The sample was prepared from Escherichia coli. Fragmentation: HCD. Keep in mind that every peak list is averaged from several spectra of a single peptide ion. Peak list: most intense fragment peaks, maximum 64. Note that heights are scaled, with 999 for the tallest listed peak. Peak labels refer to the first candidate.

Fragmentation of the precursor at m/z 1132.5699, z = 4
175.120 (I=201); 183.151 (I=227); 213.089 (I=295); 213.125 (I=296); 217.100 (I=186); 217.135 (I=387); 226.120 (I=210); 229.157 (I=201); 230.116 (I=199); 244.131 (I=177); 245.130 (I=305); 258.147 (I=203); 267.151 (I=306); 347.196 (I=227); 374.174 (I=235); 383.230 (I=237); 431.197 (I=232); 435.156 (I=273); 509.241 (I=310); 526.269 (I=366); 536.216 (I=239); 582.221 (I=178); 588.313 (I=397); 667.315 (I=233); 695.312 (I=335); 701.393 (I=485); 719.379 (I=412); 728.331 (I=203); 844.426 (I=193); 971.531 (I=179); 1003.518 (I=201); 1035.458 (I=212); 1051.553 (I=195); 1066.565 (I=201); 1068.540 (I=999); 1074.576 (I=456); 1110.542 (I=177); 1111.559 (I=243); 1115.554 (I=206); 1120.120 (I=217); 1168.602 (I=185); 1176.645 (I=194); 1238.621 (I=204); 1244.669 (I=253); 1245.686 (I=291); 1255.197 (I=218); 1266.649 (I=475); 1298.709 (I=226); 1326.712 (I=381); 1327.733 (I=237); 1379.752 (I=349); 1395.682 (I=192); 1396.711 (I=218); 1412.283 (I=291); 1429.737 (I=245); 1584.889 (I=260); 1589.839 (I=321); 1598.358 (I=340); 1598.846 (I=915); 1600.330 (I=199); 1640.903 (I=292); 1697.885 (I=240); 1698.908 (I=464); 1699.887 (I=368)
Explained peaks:
y5 588.313
y6 +I 701.393
y9 +NHV 1051.553
y11 +TN 1266.649
y12 +L 1379.752
y15 +GYV 1698.908
y17^2 +N[Deamidated]K 971.531
y23^2 1255.197
y24^2 +S 1298.709
y27^2 +GLG 1412.283
y30^2 +PFE 1598.846
b5 582.221
b6 +L 695.312
b9 +PDQ 1035.458
y2-17 258.147
y20-18^2 1111.559
y21-17^2 1168.602
y30-18^2 1589.839
a2 267.151
a6 667.315
int(SGV-18) 226.120
int(SGV) 244.131
int(PFE) 374.174
int(PFEG) 431.197
int(FGDD) 435.156
int(PDQPA) 509.241
y15 M+1 1699.887
Sequence: FFGDDLPDQPAQPFEGLGSGVIINAN[Deamidated]KGYVLTNNHVINQAQK
Confidence: about even
Other candidates: FFGDDLPDQPAQPFEGLGSGVIIN[Deamidated]ANKGYVLTNNHVINQAQK (less likely)
Localization is not certain.